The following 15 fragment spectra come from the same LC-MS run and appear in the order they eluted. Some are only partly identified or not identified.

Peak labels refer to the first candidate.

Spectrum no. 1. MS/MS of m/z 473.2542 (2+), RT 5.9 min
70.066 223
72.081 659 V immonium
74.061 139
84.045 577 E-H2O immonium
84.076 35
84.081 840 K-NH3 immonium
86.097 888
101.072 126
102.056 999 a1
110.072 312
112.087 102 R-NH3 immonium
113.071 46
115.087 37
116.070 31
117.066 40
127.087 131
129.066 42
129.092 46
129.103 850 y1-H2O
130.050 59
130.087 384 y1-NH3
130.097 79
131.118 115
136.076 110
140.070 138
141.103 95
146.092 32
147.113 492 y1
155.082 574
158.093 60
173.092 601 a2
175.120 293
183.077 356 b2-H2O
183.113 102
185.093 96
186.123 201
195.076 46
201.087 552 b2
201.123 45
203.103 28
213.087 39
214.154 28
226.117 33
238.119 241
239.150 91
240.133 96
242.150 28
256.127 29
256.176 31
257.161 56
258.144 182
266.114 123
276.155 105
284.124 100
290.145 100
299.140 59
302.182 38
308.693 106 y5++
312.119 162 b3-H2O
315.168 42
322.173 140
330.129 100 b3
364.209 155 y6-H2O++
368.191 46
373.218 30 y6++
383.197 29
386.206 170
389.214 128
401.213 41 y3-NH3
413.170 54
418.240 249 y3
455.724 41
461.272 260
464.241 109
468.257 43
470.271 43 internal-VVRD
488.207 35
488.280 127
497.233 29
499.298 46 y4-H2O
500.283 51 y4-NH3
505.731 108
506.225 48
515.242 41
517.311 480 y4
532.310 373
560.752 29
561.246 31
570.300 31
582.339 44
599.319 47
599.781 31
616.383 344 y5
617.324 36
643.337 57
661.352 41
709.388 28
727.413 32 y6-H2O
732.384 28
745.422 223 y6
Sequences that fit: {"EAEVVRDK": "70%"}

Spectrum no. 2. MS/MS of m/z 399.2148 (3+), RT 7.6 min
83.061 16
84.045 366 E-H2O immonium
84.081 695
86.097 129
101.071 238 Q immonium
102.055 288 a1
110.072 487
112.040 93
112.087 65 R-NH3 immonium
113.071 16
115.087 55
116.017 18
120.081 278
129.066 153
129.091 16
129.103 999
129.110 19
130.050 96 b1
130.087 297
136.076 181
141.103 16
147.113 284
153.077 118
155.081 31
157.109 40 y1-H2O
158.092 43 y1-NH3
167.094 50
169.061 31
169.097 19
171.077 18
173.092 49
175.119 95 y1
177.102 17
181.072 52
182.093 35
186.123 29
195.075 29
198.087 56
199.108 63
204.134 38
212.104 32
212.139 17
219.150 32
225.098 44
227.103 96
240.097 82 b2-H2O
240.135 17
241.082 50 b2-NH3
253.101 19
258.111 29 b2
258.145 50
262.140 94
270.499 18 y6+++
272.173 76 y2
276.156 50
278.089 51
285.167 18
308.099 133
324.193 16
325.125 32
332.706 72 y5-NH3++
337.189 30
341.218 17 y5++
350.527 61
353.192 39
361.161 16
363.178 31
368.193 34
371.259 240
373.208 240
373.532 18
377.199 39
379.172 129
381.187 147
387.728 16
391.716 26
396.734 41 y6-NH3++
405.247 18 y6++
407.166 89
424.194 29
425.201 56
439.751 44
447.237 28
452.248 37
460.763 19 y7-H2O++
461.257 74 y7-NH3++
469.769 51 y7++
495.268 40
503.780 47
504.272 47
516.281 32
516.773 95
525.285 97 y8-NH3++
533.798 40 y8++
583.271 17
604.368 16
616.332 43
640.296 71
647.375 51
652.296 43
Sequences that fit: {"[Acetyl]-SQEQPRRPR": "85%"}

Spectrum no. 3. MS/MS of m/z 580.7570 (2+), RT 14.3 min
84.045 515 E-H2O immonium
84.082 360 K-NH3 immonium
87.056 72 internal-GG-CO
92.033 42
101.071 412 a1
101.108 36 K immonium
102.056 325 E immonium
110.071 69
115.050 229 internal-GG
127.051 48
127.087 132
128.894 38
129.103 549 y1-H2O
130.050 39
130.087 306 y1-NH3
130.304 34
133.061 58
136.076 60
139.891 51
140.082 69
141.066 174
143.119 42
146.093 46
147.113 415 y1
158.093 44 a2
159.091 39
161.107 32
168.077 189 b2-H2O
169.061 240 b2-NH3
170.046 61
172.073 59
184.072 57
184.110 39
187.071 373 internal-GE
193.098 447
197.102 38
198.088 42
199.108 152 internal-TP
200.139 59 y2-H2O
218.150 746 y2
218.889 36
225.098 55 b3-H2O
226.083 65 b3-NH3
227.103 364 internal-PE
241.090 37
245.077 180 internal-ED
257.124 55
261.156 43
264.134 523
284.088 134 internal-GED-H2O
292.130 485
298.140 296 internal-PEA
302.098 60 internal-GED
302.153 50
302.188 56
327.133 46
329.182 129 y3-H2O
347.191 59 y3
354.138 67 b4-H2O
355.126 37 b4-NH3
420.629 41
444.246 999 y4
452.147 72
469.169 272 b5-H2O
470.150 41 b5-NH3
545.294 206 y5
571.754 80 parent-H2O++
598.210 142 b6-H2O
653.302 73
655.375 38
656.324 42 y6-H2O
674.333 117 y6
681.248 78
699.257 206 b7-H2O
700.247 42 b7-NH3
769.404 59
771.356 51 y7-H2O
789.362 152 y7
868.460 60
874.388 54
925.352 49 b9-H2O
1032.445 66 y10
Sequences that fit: {"QGGEDETPEAK": "99%"}

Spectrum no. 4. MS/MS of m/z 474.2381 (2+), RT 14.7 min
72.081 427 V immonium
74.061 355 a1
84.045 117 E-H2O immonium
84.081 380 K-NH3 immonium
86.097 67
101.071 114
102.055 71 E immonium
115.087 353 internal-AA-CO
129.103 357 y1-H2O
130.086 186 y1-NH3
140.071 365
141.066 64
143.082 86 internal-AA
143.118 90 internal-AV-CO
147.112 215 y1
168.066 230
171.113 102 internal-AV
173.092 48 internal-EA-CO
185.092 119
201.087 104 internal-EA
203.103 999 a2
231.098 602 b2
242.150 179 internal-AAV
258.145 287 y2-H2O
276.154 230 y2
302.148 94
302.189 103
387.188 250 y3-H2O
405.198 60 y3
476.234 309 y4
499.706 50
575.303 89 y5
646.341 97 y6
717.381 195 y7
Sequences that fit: {"TEAAVAEEK": "99%"}

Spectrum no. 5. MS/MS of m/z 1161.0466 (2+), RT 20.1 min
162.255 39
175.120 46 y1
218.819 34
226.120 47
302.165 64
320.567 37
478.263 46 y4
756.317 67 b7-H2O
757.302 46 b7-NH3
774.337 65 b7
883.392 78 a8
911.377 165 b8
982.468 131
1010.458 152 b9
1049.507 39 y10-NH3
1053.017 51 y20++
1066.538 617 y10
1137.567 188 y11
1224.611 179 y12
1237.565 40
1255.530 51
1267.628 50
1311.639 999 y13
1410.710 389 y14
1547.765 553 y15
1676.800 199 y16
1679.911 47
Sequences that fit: {"TDEGNKEHVSSAPSTTTTTTTR": "90%"}

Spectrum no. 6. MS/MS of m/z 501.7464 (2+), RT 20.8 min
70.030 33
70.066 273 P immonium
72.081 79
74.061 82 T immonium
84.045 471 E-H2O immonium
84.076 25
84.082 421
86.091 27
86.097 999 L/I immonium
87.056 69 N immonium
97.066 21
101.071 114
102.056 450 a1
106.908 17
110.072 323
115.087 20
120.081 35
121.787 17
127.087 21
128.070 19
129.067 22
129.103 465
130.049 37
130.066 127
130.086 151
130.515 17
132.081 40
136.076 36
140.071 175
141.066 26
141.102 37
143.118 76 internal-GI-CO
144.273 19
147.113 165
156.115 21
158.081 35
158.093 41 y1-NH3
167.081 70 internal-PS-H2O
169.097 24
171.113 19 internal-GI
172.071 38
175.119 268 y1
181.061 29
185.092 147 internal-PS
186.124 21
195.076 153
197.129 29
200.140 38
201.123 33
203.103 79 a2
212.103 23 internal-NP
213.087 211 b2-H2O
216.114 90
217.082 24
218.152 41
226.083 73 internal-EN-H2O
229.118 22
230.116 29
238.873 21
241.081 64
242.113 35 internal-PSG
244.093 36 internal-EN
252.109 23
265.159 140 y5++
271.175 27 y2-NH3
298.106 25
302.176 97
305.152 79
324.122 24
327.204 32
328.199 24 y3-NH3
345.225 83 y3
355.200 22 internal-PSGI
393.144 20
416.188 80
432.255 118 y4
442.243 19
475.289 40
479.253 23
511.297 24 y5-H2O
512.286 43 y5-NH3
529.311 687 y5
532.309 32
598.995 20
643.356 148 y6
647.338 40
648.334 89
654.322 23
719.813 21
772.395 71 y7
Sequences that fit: {"ETENPSGIR": "95%"}

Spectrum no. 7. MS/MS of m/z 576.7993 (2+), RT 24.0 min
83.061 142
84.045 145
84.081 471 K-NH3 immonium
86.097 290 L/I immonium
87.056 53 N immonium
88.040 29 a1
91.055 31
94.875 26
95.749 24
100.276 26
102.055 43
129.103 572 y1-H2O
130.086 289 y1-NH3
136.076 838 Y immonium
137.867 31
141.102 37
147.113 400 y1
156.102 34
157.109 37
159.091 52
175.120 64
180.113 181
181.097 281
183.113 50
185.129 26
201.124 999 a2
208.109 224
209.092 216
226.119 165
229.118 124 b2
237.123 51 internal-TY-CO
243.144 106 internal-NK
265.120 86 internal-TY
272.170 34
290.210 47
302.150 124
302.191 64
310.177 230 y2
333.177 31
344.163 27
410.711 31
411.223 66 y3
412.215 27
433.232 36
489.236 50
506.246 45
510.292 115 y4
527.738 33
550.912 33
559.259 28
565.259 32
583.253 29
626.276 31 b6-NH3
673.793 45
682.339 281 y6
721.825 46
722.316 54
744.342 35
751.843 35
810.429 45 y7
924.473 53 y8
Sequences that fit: {"DINKGDVTYK": "95%"}

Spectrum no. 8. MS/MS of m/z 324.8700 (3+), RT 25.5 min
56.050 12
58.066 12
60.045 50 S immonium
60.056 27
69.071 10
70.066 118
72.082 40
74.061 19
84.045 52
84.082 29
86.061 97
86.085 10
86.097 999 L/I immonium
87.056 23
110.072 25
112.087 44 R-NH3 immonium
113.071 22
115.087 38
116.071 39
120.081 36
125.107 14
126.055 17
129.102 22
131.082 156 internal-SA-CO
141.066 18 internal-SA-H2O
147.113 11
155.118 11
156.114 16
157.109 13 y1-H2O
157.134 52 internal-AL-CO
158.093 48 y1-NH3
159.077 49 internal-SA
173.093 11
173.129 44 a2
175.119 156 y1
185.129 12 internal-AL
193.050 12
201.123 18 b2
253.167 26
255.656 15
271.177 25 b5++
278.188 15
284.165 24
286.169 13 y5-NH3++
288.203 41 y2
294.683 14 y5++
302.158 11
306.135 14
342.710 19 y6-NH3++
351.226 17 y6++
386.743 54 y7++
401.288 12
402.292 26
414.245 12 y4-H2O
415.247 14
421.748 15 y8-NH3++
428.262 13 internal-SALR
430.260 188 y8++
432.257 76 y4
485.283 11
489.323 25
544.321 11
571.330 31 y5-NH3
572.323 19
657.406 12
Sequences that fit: {"LSALRGSIR": "99%"}

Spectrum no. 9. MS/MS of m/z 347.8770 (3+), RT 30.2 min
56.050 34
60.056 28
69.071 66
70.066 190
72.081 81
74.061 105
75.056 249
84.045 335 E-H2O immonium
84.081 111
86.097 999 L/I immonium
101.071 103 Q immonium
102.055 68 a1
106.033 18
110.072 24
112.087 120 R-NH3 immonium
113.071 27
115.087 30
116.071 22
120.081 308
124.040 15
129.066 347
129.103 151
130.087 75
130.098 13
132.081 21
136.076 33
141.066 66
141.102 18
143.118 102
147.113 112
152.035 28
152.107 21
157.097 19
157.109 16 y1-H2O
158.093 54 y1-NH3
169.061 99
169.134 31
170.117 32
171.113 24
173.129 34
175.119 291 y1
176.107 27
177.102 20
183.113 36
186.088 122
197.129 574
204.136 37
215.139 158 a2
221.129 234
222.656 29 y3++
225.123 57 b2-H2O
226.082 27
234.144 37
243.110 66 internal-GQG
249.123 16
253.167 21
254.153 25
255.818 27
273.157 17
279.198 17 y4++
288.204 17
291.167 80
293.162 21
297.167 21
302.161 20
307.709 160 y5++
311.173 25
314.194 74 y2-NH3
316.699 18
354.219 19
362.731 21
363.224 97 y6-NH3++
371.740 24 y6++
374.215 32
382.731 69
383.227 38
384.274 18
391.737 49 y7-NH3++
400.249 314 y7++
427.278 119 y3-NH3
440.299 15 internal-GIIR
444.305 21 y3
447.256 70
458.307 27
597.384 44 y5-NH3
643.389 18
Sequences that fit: {"EIGQGIIRR": "99%"}

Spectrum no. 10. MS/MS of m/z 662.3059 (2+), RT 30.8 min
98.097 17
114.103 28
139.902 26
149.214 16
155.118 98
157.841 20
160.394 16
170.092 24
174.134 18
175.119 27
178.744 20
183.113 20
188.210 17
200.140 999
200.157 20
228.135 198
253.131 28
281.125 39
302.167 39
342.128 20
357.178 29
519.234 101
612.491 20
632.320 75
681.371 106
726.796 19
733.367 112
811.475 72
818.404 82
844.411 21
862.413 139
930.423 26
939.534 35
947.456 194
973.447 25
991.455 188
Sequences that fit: no confident match

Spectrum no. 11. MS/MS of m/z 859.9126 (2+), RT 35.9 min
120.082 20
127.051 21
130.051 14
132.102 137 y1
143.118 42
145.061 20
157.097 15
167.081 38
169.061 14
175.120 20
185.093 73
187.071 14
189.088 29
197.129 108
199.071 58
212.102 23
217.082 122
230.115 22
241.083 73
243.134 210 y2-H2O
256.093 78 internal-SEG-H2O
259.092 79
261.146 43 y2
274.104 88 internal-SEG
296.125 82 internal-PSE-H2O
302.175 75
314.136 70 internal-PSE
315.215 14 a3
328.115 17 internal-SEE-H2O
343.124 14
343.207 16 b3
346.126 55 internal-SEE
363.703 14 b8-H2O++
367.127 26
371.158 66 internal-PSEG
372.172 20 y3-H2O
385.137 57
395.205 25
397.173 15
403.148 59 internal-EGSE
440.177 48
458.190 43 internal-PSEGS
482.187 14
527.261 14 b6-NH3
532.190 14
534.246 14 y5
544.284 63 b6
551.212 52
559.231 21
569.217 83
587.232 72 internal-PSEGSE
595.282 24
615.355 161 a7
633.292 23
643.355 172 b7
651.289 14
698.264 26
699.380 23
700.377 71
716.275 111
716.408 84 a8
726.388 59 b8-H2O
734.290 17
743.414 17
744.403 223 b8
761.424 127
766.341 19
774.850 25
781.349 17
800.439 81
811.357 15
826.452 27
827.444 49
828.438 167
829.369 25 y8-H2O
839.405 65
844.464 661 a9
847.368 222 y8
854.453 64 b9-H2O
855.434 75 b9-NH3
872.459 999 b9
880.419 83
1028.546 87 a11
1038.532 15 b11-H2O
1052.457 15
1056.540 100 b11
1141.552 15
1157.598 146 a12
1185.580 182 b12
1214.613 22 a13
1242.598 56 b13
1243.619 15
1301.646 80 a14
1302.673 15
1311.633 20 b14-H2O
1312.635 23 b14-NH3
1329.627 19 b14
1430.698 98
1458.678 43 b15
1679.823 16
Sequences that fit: {"RSVSGGVTQPSEGSEEL": "99%"}

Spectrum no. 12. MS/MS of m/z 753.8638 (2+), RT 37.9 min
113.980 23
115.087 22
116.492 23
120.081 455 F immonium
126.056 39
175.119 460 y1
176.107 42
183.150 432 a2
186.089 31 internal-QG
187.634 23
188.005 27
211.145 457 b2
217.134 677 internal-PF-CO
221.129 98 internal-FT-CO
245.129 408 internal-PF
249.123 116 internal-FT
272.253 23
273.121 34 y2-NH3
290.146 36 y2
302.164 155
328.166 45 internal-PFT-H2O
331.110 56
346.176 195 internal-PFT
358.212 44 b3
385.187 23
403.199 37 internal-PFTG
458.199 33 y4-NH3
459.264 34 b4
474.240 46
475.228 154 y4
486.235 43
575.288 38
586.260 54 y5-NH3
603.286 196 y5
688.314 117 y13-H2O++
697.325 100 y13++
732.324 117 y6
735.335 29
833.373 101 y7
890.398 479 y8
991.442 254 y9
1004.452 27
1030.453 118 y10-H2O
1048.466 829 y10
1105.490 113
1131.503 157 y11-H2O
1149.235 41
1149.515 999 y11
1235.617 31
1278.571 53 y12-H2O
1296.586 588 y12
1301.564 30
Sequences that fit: {"LPFTGTGTEQGQDR": "99%"}

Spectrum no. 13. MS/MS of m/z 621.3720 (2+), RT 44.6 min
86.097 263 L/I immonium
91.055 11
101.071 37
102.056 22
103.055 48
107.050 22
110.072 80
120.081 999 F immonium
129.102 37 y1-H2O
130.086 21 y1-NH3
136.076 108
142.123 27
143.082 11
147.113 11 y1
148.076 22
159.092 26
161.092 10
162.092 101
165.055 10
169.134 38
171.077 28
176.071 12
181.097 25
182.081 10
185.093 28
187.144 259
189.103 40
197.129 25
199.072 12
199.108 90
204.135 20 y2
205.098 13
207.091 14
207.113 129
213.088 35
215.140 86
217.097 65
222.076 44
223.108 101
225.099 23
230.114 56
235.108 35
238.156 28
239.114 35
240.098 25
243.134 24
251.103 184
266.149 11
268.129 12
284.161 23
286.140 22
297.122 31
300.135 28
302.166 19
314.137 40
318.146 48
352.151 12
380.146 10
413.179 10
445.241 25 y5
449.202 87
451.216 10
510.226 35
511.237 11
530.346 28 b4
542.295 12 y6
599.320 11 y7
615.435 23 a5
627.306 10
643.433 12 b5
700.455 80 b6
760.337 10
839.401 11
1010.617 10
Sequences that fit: {"RLIFIGPPGSGK": "98%"}

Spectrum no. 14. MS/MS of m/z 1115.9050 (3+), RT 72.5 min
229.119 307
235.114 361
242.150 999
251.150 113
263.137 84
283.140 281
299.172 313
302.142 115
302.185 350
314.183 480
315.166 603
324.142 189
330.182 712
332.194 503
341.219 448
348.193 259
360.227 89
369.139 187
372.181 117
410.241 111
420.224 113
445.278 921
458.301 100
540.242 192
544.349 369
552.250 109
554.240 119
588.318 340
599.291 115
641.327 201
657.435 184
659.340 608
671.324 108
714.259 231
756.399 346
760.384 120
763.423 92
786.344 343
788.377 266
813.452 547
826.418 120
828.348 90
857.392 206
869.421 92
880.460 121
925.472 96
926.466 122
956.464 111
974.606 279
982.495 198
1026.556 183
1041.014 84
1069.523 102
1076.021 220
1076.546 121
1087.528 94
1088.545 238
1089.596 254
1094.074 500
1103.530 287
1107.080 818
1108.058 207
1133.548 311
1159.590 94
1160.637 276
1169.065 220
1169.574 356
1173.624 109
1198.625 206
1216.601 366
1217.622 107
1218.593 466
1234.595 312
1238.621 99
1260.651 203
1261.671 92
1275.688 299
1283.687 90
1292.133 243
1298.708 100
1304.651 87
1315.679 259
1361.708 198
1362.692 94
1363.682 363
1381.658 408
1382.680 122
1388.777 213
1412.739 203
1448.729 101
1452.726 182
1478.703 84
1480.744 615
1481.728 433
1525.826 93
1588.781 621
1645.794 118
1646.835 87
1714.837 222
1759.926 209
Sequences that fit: no reliable match

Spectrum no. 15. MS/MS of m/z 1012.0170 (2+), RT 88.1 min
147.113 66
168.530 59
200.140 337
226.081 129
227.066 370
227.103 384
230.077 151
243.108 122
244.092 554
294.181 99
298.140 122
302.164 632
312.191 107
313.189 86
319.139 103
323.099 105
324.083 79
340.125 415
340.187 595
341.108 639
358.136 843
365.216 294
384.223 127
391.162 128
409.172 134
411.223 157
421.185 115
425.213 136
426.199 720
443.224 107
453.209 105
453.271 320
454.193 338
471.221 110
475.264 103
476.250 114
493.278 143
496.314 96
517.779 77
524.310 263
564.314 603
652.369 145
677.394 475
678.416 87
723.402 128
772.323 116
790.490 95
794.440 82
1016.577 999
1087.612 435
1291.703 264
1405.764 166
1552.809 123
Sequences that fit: none found

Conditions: The sample originates from Arabidopsis thaliana. Heat-stable protein fraction (95 °C, 10 min); filter-aided urea digestion with trypsin/Lys-C; C18 desalting; nanoLC on a PepMap C18 25 cm column with a 120 min gradient; Q Exactive HF, data-dependent top-10 positive-mode acquisition. Conditions of this sample: strain: Col-0; genotype: wild type; extract: heat-stable protein fraction. The digesting enzyme was trypsin. Instrument: Q Exactive HF; fragmentation: HCD.